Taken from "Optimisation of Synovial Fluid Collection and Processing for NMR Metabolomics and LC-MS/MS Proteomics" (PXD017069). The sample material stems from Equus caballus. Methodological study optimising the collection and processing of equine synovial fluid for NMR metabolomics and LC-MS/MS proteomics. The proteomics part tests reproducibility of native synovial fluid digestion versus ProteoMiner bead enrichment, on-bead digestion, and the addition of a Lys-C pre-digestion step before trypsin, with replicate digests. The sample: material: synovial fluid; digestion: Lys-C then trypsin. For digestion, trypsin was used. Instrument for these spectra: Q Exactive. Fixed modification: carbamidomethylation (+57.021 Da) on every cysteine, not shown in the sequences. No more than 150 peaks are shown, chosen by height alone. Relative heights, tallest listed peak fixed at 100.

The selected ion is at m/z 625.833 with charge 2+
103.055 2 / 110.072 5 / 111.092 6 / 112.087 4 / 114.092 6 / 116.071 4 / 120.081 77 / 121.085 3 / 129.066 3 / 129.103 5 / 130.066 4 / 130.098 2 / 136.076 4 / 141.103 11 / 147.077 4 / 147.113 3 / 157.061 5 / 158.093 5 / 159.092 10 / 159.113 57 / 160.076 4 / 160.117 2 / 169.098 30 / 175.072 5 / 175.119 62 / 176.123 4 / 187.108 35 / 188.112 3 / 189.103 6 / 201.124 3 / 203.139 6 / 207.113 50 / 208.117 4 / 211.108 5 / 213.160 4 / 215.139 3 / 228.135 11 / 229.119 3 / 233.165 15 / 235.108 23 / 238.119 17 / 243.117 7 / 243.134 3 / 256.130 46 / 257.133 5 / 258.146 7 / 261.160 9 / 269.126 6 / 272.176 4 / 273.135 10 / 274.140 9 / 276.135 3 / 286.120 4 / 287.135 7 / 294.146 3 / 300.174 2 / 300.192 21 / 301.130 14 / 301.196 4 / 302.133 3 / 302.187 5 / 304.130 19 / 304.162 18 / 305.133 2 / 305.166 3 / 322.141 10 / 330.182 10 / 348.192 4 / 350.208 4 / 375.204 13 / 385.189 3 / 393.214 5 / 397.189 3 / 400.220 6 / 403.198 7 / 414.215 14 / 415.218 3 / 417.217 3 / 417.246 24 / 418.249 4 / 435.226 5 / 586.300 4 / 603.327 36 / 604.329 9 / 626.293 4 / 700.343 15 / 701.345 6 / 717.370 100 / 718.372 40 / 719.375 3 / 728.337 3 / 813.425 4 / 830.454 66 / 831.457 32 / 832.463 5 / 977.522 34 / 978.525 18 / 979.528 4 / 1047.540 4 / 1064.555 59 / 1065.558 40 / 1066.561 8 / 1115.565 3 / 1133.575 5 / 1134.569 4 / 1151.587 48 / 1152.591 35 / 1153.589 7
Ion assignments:
| m/z | ion |
|---|---|
| 175.119 | y1 |
| 304.162 | y2 |
| 417.246 | y3 |
| 603.327 | y4 |
| 717.370 | y5 |
| 830.454 | y6 |
| 977.522 | y7 |
| 1064.555 | y8 |
| 1151.587 | y9 |
| 187.108 | b2 |
| 158.093 | y1-NH3 |
| 287.135 | y2-NH3 |
| 400.220 | y3-NH3 |
| 586.300 | y4-NH3 |
| 700.343 | y5-NH3 |
| 813.425 | y6-NH3 |
| 1133.575 | y9-H2O |
| 169.098 | b2-H2O |
| 256.130 | b3-H2O |
| 403.198 | b4-H2O |
| 159.113 | a2 |
| 147.077 | int(SS-CO) |
| 157.061 | int(SS-H2O) |
| 175.072 | int(SS) |
| 207.113 | int(SF-CO) |
| 215.139 | int(IE-CO) |
| 228.135 | int(IN) |
| 233.165 | int(FI-CO) |
| 235.108 | int(SF) |
| 243.134 | int(IE) |
| 261.160 | int(FI) |
| 272.176 | int(WI-CO) |
| 273.135 | int(NW-CO) |
| 300.174 | int(WI) |
| 301.130 | int(NW) |
| 304.130 | int(SSF-H2O) |
| 322.141 | int(SSF) |
| 330.182 | int(SFI-H2O) |
| 348.192 | int(SFI) |
| 375.204 | int(FIN) |
| 414.215 | int(INW) |
| 435.226 | int(SSFI) |
| 112.087 | Imm-R-NH3 |
| 120.081 | Imm-F |
| 159.092 | Imm-W |
| 121.085 | Imm-F isotope |
| 160.117 | a2 isotope |
| 176.123 | y1 isotope |
| 188.112 | b2 isotope |
| 208.117 | int(SF-CO) isotope |
| 257.133 | b3-H2O isotope |
| 302.133 | int(NW) isotope |
| 305.133 | int(SSF-H2O) isotope |
| 305.166 | y2 isotope |
| 415.218 | int(INW) isotope |
| 418.249 | y3 isotope |
| 604.329 | y4 isotope |
| 701.345 | y5-NH3 isotope |
| 718.372 | y5 isotope |
| 719.375 | y5 2nd isotope |
| 831.457 | y6 isotope |
| 832.463 | y6 2nd isotope |
| 978.525 | y7 isotope |
| 979.528 | y7 2nd isotope |
| 1065.558 | y8 isotope |
| 1066.561 | y8 2nd isotope |
| 1134.569 | y9-H2O isotope |
| 1152.591 | y9 isotope |
| 1153.589 | y9 2nd isotope |
Match: VSSFINWIER
Estimated confidence: confident
Modified residues: none | Calculated mass: 1249.6455 Da | Matched intensity: 86% | Precursor neutral mass: 1249.651 Da